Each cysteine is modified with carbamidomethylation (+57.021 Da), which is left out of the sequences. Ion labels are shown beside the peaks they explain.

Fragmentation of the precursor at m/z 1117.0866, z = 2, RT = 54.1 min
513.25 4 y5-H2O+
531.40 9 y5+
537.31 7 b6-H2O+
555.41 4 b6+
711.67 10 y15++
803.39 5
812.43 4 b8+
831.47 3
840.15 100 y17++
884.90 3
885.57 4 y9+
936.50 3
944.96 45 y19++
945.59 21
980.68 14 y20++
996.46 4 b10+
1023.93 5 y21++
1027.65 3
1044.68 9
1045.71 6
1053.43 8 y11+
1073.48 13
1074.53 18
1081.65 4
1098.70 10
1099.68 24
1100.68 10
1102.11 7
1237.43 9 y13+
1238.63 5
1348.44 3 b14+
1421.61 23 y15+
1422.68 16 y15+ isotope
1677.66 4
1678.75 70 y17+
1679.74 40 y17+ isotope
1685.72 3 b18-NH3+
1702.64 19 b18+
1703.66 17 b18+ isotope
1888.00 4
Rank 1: VSSAPIPCPSPSPAPSAVPSPPK[+6.0201]
How sure: 0.90
Modifications: a heavy SILAC label on K23
Molecular formula: C93[13C]6H159N25O31S
Mass error: +1.4 ppm
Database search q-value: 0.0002
Protein: BAG family molecular chaperone regulator 3 (Bag3, Q9JLV1)
Residues: 371-393
Residues whose order the peaks leave open: V1-S2, P5-I6, P7-C8, P9-S10, P11-S12, P13-A14, P15-V18, P19-K23

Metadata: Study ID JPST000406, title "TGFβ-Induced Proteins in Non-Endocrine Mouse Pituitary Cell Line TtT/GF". Species of origin: Mus musculus. Experimental condition: strain: TtT/GF; material: cultured cells; silac mix: vehicle (light) and SB431542 TGFβ receptor I inhibitor (heavy); fraction: fraction 22. The digest was prepared with trypsin. Measured on LTQ Orbitrap. MS2 resolution: low (0.5 m/z tolerance).